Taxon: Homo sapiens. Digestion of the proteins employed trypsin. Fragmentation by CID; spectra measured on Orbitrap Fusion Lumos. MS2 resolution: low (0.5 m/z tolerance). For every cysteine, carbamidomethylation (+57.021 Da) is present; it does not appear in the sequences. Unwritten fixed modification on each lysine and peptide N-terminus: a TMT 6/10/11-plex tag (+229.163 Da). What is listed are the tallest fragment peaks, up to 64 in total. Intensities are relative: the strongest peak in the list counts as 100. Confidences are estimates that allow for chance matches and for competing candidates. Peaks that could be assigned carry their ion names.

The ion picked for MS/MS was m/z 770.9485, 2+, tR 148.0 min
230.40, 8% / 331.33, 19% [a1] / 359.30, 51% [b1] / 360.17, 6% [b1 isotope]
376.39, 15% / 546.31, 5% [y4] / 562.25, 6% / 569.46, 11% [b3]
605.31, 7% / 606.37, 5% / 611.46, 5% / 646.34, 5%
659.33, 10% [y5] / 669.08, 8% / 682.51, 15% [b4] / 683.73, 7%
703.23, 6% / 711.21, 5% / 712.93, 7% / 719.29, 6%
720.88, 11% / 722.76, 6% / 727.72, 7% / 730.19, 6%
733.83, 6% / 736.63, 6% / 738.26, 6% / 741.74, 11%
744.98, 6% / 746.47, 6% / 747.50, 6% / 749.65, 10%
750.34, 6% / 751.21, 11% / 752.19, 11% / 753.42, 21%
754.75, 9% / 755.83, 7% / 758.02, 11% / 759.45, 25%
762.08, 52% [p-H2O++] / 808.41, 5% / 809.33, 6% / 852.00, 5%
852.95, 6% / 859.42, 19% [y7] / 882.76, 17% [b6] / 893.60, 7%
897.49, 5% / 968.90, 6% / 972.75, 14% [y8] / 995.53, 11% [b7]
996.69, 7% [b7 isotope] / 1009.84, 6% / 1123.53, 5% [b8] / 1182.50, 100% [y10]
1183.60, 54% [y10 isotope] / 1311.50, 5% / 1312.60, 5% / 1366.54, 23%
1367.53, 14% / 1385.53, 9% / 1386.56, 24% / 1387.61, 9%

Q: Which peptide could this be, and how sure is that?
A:
- EPLLSLLQQDR, 99%

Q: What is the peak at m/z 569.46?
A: Peak m/z 569.46 -> b3: the first 3 residues (EPL), charge 1+.

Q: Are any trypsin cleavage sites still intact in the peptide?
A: Zero.

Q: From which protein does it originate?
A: Transcription cofactor vestigial-like protein 1 (VGLL1, Q99990), residues 166 to 176.